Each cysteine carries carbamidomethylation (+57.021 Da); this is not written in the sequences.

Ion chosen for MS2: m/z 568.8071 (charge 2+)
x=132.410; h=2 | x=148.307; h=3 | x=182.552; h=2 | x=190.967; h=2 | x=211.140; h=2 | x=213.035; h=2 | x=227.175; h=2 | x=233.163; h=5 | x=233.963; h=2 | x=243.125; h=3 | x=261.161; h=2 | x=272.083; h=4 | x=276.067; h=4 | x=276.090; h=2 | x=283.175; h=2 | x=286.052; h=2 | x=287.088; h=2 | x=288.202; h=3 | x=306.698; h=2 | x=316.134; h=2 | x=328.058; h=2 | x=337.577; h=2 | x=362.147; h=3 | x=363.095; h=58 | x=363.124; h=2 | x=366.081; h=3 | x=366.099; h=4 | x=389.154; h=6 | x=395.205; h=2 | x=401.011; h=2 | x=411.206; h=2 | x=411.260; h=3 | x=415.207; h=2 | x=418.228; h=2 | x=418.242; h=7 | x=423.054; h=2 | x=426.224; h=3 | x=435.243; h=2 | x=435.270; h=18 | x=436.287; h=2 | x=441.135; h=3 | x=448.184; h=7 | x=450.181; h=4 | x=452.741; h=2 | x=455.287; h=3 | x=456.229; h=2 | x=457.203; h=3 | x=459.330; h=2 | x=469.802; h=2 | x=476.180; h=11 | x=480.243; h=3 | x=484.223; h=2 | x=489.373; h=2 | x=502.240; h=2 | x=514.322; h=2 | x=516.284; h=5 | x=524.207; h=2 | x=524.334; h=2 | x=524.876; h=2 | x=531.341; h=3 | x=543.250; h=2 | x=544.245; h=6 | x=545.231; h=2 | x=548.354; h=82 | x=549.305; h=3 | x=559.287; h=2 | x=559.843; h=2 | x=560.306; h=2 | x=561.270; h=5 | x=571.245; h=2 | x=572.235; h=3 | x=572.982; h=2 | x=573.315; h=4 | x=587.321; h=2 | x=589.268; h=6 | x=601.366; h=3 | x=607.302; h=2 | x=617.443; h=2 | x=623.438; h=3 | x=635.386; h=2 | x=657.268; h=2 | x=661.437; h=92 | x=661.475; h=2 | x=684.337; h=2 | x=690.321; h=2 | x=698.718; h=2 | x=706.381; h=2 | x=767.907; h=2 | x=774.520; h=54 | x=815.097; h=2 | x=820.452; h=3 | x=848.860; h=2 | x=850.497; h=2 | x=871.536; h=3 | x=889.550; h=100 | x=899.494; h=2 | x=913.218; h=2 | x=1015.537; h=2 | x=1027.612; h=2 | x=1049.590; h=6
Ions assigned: 227.175 [int. LL], 233.163 [int. LF-28], 261.161 [int. LF], 276.067 [int. CD], 288.202 [y2], 363.095 [b3], 418.242 [y3-17], 435.270 [y3], 448.184 [a4], 455.287 [int. DLLL], 476.180 [b4], 516.284 [y8-18^2+], 548.354 [y4], 561.270 [a5], 589.268 [b5], 661.437 [y5], 684.337 [b6-18], 774.520 [y6], 871.536 [y7-18], 889.550 [y7]
Hits: {"SCDLLLFLR": "99%"}
Modified residues: only the fixed ones
Chemical formula: C51H85N13O14S
Calculated monoisotopic mass: 1135.6060 Da
Precursor error: -5.6 ppm
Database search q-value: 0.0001
Source protein: Integrator complex assembly factor BRAT1 (BRAT1, Q6PJG6)
Measured neutral mass: 1135.600 Da

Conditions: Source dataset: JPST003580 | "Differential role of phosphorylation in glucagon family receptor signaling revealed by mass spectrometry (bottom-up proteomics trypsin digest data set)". Sample from Homo sapiens. Experimental condition: strain: FreeStyle 293-F; material: cells; treatment: GIP (1-42); dose: 1 µM; time: 10 min. Protease used: trypsin.